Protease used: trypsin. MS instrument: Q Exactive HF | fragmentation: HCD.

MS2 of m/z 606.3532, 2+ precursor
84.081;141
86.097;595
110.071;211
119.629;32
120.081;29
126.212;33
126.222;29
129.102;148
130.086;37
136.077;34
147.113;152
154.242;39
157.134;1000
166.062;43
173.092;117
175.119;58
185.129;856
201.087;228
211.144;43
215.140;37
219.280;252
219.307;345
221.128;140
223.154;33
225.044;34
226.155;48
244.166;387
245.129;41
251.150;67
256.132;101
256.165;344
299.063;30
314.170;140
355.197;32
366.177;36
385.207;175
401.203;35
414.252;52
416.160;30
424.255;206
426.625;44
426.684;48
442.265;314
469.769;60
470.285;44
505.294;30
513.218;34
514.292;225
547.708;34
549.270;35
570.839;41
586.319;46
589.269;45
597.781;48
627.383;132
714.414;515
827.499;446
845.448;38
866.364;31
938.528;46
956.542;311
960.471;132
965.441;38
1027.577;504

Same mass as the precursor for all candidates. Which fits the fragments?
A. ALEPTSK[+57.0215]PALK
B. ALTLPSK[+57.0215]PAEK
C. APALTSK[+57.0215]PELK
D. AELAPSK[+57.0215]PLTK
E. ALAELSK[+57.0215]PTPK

E fits best. b and y ion matches: 6 for A, 5 for B, 2 for C, 7 for D and 14 for E.

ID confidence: 90%
Peaks accounted for: K-NH3 immonium 84.081; L/I immonium 86.097; y1-H2O 129.102; y1-NH3 130.086; y1 147.113; a2 157.134; internal-AE-CO 173.092; b2 185.129; internal-AE 201.087; y2-H2O 226.155; y2 244.166; b3 256.165; internal-LAE 314.170; b4 385.207; internal-AELS 401.203; y7++ 414.252; y4-H2O 424.255; y4 442.265; y8-H2O++ 469.769; y9++ 514.292; y10++ 570.839; y5 627.383; y6 714.414; y7 827.499; y8-H2O 938.528; y8 956.542; y9 1027.577